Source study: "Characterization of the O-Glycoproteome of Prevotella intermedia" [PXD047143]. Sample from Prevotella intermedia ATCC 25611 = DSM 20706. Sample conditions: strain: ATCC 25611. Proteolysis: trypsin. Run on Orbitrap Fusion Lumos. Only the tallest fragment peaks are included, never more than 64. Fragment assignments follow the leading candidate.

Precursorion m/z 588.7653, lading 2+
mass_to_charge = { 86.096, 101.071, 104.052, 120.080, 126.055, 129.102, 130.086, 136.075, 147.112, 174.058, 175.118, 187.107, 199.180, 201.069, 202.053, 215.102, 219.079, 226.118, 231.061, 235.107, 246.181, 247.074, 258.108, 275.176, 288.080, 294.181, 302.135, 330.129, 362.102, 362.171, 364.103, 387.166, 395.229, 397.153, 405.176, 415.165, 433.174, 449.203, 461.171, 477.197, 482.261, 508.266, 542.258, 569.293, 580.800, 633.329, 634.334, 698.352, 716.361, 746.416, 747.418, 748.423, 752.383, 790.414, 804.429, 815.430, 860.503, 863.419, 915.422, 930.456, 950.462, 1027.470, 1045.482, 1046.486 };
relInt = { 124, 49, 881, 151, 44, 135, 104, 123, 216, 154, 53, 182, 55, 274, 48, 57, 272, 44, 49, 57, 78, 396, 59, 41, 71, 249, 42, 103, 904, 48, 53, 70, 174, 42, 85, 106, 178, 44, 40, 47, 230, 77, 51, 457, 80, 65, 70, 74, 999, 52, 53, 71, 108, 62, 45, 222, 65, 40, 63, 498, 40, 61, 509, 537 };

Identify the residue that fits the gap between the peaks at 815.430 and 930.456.
The separation is 115.026, consistent with aspartate (D) at residue mass 115.027.

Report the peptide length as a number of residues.
10 residues in total.

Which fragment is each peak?
mz,ion
147.112,y1 +K
294.181,y2 +F
395.229,y3 +T
482.261,y4 +S
569.293,y5 +S
716.361,y6 +F
815.430,y7 +V
930.456,y8 +D
1045.482,y9 +D
247.074,b2 +MD
362.102,b3 +D
461.171,b4 +V
129.102,y1-H2O
130.086,y1-NH3
698.352,y6-H2O
1027.470,y9-H2O
219.079,a2
433.174,a4
187.107,internal DV-CO
215.102,internal DV
231.061,internal DD
235.107,internal FS
330.129,internal DDV
362.171,internal DVF
449.203,internal DVFS
477.197,internal DDVF
104.052,immonium M
120.080,immonium F
1046.486,y9 13C

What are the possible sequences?
* MDDVFSSTFK (secure)

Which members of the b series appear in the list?
b2, b3 and b4.

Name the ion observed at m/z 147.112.
The annotation at m/z 147.112 is y1, which stands for the last residue (K), charge 1+.

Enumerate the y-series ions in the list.
y1, y2, y3, y4, y5, y6, y7, y8 and y9.

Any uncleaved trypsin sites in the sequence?
No missed sites.